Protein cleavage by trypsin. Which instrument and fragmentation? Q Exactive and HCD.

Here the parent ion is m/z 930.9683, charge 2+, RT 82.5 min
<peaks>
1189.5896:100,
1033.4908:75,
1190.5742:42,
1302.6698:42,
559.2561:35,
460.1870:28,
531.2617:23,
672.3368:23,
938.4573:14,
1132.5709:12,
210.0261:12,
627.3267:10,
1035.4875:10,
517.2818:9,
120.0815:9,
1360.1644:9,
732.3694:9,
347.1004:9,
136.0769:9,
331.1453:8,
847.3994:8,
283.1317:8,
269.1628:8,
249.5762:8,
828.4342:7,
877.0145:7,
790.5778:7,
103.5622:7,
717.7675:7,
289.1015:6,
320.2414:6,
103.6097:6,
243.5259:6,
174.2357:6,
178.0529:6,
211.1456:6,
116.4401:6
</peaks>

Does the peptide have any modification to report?
Yes, it is modified: carbamidomethylation on C3.

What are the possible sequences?
LGC(+57.02)EVLGVSVDSQFTHL (0.99)

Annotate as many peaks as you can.
1189.5896: y11
1033.4908: y9
1302.6698: y12
559.2561: b5
460.1870: b4
531.2617: a5
672.3368: b6
1132.5709: y10
627.3267: y5-H2O
517.2818: y4
120.0815: Imm-F
732.3694: y6
347.1004: internal GC(+57.02)E
331.1453: b3
847.3994: y7
269.1628: y2
828.4342: b8